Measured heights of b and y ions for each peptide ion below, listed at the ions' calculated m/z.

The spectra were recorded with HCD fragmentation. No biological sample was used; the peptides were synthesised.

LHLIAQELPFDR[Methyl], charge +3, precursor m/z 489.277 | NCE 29
    m=189.135 h=100 (y1+)
    m=251.150 h=60 (b2+)
    m=274.645 h=320 (y4++)
    m=304.162 h=30 (y2+)
    m=331.187 h=20 (y5++)
    m=338.711 h=40 (b6++)
    m=364.234 h=130 (b3+)
    m=403.232 h=40 (b7++)
    m=451.230 h=100 (y3+)
    m=477.318 h=90 (b4+)
    m=548.283 h=1000 (y4+)
    m=548.355 h=90 (b5+)
    m=661.367 h=60 (y5+)
    m=676.414 h=160 (b6+)
    m=790.409 h=40 (y6+)
    m=805.457 h=460 (b7+)
    m=918.541 h=30 (b8+)

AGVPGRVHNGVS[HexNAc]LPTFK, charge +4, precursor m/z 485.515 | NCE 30
    m=129.066 h=140 (b2+)
    m=147.113 h=430 (y1+)
    m=228.134 h=340 (b3+)
    m=294.181 h=380 (y2+)
    m=387.722 h=40 (b8++)
    m=395.229 h=310 (y3+)
    m=444.744 h=70 (b9++)
    m=473.254 h=260 (b10++)
    m=492.282 h=1000 (y4+)
    m=522.789 h=170 (b11++)
    m=549.293 h=50 (b15+++)
    m=605.366 h=70 (y5+)
    m=623.339 h=120 (y16+++)
    m=774.437 h=150 (b8+)
    m=856.460 h=230 (y14++)

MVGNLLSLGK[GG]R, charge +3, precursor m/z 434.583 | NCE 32
    m=175.119 h=90 (y1+)
    m=209.132 h=10 (y2++)
    m=231.116 h=90 (b2+)
    m=288.138 h=20 (b3+)
    m=294.185 h=30 (y4++)
    m=337.701 h=10 (y5++)
    m=394.243 h=10 (y6++)
    m=402.181 h=140 (b4+)
    m=417.257 h=80 (y2+)
    m=474.278 h=540 (y3+)
    m=515.265 h=200 (b5+)
    m=587.362 h=260 (y4+)
    m=674.394 h=1000 (y5+)
    m=787.478 h=180 (y6+)
    m=900.562 h=30 (y7+)